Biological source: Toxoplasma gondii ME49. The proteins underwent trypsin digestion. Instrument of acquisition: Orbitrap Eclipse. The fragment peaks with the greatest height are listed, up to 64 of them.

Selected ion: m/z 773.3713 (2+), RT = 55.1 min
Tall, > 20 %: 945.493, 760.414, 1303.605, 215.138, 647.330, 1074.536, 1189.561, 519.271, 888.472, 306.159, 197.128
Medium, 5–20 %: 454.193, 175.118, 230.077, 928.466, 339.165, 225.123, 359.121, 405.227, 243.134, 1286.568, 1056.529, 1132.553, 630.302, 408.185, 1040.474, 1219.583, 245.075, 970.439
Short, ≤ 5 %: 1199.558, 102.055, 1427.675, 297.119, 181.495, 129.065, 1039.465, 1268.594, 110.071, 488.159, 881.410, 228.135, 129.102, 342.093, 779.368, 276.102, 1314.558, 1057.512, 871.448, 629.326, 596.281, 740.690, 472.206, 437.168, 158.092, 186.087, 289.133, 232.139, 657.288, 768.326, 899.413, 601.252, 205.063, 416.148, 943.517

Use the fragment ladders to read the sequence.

The precursor ion at m/z 773.3713 carries charge 2+, so its neutral mass is 1544.728 Da.

The y series is read from the C-terminus and starts from water plus a proton (19.018):
y1 175.118: +156.100 = R
y2 306.159: +131.041 = M
y3 405.227: +99.068 = V
y4 519.271: +114.044 = N
y5 647.330: +128.059 = Q
y6 760.414: +113.084 = L/I
y7 888.472: +128.058 = Q
y8 945.493: +57.021 = G
y9 1074.536: +129.043 = E
y10 1189.561: +115.025 = D
y11 1303.605: +114.044 = N
Remainder from the last y ion to MH+: 242.13 = a mass that would fit E + L/I, or K + N

Reading the b ions from the N-terminus, with a proton (1.007) as the start:
b2 243.134: +242.127 = a mass that would fit E + L/I, or K + N
b4 472.206: +229.072 = a mass that would fit D + N
b5 601.252: +129.046 = E
b? 899.413: +298.161 = an unassigned stretch

Combined: <gap 242.127>NDEGQLQNVMR. These steps give only the mass of each gap. Mass does not tell L from I, so L stands for either.

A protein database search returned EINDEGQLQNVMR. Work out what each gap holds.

- EI: calculated 242.127, observed 242.127
Whole peptide: calculated 1544.725 Da, measured 1544.728.

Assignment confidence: 99%
Assignments: 102.055 a1, 158.092 y1-17, 175.118 y1, 186.087 internal-GQ, 215.138 a2, 225.123 b2-18, 228.135 internal-IN, 230.077 internal-ND, 243.134 b2, 245.075 internal-DE, 289.133 y2-17, 306.159 y2, 339.165 b3-18, 359.121 internal-NDE, 405.227 y3, 454.193 b4-18, 472.206 b4, 519.271 y4, 601.252 b5, 630.302 y5-17, 647.330 y5, 760.414 y6, 871.448 y7-17, 888.472 y7, 899.413 b8, 928.466 y8-17, 945.493 y8, 1056.529 y9-18, 1057.512 y9-17, 1074.536 y9, 1189.561 y10, 1286.568 y11-17, 1303.605 y11